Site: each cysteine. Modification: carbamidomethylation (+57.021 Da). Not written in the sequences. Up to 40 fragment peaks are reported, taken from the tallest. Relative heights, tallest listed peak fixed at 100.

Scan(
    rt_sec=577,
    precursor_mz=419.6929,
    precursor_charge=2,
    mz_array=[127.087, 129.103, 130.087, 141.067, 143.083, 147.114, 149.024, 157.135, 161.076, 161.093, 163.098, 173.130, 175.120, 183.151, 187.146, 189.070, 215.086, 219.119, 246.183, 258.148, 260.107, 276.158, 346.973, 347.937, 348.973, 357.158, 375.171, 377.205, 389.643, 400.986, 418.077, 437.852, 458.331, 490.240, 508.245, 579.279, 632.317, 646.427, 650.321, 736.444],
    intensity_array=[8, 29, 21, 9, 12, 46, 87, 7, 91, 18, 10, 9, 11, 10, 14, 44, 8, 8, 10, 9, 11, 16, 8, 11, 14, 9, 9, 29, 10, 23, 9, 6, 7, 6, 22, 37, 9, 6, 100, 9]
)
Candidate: GMAAMTEK 0.99
Bond coverage: 6 of 7
Order taken from the database: G1-M2
Assignments: y1-H2O at 129.103; y1-NH3 at 130.087; internal-AA at 143.083; y1 at 147.114; a2 at 161.076; b2 at 189.070; y2-H2O at 258.148; b3 at 260.107; y2 at 276.158; internal-AAMT at 375.171; y3 at 377.205; y4-H2O at 490.240; y4 at 508.245; y5 at 579.279; y6 at 650.321

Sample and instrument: The sample comes from Arabidopsis thaliana. Enzyme: trypsin. Fragmentation: HCD; instrument: Orbitrap Exploris 480.